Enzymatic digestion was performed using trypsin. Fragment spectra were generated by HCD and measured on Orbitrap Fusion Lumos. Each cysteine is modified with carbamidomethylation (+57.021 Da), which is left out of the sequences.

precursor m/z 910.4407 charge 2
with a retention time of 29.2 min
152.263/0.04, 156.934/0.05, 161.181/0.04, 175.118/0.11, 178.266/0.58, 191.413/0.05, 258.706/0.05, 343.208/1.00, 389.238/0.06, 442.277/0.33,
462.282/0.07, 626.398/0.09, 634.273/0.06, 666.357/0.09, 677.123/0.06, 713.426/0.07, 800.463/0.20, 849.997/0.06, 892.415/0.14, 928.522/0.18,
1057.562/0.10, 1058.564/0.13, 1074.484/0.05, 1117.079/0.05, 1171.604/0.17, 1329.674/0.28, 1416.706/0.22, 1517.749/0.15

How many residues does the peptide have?
It has 18 residues.

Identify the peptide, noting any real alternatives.
SSQTSGTNEQSSAIVPAR
ID confidence: 99%
Also possible: n/a

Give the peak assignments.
{"y3": 343.208, "y4": 442.277, "y13": 1329.674, "y14": 1416.706, "y8": 800.463, "y9": 928.522, "y11": 1171.604, "y15": 1517.749, "y10 13C": 1058.564, "y1": 175.118, "y10": 1057.562, "y6": 626.398, "y7": 713.426}

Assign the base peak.
You are looking at y3 at m/z 343.208, which corresponds to the last 3 residues (PAR), charge 1+.

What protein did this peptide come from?
General vesicular transport factor p115 (USO1, A0A2I3LTI2, Papio anubis), residues 776 to 793.

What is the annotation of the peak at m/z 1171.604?
m/z 1171.604 is y11: the last 11 residues (NEQSSAIVPAR), charge 1+.